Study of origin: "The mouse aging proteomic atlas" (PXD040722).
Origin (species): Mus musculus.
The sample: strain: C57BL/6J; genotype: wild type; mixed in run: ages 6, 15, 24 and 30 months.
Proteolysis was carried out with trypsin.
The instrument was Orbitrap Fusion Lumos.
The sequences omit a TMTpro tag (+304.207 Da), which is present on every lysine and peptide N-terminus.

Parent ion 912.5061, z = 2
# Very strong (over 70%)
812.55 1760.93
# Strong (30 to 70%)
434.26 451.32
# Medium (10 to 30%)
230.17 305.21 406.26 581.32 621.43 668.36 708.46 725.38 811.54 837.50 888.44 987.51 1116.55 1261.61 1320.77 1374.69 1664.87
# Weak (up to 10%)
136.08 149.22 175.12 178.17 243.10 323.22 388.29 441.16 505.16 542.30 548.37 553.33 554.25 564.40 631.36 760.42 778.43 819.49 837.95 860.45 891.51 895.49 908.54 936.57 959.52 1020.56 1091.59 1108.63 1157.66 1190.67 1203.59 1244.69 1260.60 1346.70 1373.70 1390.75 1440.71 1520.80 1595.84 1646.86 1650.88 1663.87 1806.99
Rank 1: EFSGYVESGLK
P(correct): 99%
Mods: only the fixed ones
Elemental formula: C71[13C]14H132N14[15N]4O25
Mass error: +0.8 ppm
Bonds covered: 10 of 10
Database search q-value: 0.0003
Protein match: Annexin A7 (Anxa7, Q07076)
Organism: Mus musculus
Order not fixed by the main ion series: none
Assigned peaks: y1 451.32, b1 434.26, cleaved tag 305.21, y3 621.43, y4 708.46, b5 888.44, b6 987.51, y5 837.50, b2 581.32, b4 725.38, b3 668.36, b7 1116.55, a1 406.26, a5 860.45, y2 564.40, y6 936.57, a2 553.33, b8 1203.59, y5-H2O 819.49, y10 1390.75, b10 1373.70, immonium Y 136.08, b9 1260.60, a6 959.52